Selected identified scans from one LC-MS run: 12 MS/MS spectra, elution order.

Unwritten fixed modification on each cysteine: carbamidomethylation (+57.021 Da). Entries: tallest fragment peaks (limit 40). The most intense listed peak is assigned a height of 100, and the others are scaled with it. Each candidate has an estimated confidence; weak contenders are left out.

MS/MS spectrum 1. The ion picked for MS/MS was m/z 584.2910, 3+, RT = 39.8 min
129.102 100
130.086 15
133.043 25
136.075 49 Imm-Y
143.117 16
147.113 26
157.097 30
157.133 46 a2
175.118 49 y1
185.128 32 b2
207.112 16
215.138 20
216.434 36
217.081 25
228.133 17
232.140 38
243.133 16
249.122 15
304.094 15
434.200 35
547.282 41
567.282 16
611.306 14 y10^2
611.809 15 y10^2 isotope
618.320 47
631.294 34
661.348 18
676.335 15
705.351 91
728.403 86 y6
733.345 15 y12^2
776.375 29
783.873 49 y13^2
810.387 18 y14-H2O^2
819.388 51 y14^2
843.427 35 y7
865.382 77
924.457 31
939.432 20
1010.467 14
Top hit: IATDESYKDPTNLQR (very strong, 99%)
Modified residues: none | Intensity explained: 34% | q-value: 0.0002

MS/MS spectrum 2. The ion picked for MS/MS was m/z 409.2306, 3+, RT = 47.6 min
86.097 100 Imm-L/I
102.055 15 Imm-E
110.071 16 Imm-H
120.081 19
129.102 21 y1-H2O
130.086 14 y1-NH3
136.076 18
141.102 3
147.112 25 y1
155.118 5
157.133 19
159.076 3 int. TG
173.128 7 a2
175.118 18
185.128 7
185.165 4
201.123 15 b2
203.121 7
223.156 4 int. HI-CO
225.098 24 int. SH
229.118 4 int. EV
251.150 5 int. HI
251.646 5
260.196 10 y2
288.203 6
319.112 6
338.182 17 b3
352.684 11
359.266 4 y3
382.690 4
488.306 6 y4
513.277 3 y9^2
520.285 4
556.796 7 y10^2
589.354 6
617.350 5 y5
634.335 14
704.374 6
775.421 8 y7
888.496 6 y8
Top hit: ISHITGEEVLK (very strong, 99%)
Modified residues: none | Intensity explained: 66% | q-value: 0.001

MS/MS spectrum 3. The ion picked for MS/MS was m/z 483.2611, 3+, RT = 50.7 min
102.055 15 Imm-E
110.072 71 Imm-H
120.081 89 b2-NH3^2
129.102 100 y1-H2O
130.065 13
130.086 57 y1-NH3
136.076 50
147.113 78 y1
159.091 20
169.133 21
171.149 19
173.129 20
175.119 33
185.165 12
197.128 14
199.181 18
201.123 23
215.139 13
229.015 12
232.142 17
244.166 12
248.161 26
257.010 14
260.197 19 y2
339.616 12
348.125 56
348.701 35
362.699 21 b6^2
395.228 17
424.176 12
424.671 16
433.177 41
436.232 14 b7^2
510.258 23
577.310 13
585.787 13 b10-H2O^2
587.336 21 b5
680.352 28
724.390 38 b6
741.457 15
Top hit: VRFPSHFTSELK (strong, 90%)
Modified residues: none | Intensity explained: 47% | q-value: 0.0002

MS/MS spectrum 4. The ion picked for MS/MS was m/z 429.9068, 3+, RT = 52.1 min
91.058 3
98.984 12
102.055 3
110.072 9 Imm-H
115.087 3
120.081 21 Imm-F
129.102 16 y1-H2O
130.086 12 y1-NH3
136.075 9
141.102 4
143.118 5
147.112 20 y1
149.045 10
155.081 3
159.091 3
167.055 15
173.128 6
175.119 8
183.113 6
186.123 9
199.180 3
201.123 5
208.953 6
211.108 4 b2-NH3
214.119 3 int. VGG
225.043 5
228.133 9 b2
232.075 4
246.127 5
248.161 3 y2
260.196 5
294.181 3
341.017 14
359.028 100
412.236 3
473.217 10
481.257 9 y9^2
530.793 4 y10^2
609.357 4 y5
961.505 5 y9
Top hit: LNVGGTHFLTTK (strong, 90%)
Modified residues: none | Intensity explained: 31% | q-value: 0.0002

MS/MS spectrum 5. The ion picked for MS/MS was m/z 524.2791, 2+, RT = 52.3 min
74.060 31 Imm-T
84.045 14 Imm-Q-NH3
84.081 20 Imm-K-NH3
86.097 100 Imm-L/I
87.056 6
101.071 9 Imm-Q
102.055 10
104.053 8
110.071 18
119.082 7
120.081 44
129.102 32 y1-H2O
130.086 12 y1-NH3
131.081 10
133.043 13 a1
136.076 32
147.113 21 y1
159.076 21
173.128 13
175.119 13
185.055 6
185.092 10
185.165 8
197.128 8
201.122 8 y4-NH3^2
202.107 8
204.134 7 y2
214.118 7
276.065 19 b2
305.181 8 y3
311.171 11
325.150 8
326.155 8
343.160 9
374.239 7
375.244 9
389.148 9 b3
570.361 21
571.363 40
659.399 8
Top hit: CDIIQITGK (very strong, 99%)
Modified residues: only the fixed ones | Intensity explained: 47% | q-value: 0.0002

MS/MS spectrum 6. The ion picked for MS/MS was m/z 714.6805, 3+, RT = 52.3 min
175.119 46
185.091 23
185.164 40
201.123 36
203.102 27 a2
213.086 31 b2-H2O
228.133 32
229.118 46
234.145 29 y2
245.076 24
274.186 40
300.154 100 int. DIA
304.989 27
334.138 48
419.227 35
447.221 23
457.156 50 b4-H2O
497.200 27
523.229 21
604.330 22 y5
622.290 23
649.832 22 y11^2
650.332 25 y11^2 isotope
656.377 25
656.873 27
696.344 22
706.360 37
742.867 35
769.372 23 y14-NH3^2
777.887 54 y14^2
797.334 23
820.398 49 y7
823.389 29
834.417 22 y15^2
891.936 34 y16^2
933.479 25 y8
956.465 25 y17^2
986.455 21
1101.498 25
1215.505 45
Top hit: ETEDIAGQHEVISEELQSK (very strong, 99%)
Modified residues: none | Intensity explained: 41% | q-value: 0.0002

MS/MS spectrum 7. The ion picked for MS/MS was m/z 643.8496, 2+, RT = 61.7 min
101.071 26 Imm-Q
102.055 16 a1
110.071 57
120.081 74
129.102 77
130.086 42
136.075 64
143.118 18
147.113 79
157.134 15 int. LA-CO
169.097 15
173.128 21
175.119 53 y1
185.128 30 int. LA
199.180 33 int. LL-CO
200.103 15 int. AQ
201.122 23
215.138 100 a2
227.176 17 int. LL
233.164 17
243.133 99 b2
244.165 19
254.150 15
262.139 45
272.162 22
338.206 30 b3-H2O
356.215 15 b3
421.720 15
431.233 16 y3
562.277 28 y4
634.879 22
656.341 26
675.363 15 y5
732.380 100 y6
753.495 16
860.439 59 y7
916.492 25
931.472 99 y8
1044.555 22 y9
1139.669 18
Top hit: ELLAQGLMQQR (very strong, 99%)
Modified residues: none | Intensity explained: 53% | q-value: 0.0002

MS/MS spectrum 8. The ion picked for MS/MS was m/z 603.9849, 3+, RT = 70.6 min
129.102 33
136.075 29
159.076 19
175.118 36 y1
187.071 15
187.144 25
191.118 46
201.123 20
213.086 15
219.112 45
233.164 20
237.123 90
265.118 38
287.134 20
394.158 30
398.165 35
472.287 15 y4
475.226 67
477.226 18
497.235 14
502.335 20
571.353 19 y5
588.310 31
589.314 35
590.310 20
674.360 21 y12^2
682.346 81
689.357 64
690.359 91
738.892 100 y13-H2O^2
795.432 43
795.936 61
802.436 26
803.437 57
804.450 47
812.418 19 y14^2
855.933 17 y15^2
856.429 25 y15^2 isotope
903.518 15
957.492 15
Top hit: VSEFFGLTKDDVPTVR (strong, 90%)
Modified residues: none | Intensity explained: 18% | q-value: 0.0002

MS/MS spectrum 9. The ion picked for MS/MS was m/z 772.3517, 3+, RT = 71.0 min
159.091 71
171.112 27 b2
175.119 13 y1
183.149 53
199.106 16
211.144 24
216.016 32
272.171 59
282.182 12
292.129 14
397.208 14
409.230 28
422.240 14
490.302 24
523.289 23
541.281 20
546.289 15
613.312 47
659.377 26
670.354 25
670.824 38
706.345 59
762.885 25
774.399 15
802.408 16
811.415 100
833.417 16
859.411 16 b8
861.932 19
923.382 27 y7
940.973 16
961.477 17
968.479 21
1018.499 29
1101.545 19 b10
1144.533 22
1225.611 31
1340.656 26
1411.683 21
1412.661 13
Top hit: VAFAHAFDIEYQDQDFNER (strong, 90%)
Modified residues: none | Intensity explained: 9% | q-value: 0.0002

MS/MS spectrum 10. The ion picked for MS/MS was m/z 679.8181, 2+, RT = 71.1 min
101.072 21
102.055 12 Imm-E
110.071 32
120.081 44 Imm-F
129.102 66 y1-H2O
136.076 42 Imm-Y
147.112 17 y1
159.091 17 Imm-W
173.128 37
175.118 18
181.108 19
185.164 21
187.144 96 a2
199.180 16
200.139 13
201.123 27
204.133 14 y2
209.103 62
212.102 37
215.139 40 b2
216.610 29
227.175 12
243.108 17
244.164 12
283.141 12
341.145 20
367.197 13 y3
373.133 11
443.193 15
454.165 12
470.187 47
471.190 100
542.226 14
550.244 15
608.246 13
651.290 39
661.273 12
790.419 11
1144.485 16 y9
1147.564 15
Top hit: TLEAEDWFYGK (strong, 90%)
Modified residues: none | Intensity explained: 35% | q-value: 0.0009

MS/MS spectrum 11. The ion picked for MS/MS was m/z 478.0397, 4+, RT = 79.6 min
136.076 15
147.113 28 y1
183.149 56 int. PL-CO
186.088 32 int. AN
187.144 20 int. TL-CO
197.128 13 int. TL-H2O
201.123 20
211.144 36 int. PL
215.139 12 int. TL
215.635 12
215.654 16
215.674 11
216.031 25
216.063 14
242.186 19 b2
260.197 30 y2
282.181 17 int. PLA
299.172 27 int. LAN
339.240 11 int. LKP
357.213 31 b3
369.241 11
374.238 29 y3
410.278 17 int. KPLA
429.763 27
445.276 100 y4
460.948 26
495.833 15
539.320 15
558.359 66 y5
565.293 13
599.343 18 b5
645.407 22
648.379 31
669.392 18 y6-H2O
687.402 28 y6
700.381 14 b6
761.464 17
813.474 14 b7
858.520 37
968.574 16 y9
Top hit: IKDLETLKPLAELANLK (very strong, 99%)
Modified residues: none | Intensity explained: 67% | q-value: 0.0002

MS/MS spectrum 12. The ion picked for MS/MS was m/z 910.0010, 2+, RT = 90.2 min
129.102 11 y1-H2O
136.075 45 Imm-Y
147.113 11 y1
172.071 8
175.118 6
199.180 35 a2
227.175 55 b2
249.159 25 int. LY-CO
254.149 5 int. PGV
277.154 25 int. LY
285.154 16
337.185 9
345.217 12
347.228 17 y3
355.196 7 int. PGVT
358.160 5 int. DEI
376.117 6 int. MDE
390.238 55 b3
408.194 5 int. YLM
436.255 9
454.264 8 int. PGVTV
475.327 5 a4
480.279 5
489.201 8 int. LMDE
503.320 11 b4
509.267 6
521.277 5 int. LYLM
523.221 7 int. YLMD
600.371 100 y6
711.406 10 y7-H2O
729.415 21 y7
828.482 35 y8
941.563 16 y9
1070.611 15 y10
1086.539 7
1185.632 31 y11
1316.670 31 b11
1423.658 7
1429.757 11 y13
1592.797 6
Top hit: LLYLMDEIVEPGVTVK (very strong, 99%)
Modified residues: none | Intensity explained: 87% | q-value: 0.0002

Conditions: Enzyme used for proteolysis: trypsin. The instrument in this experiment was Q Exactive HF-X; ions were fragmented by HCD.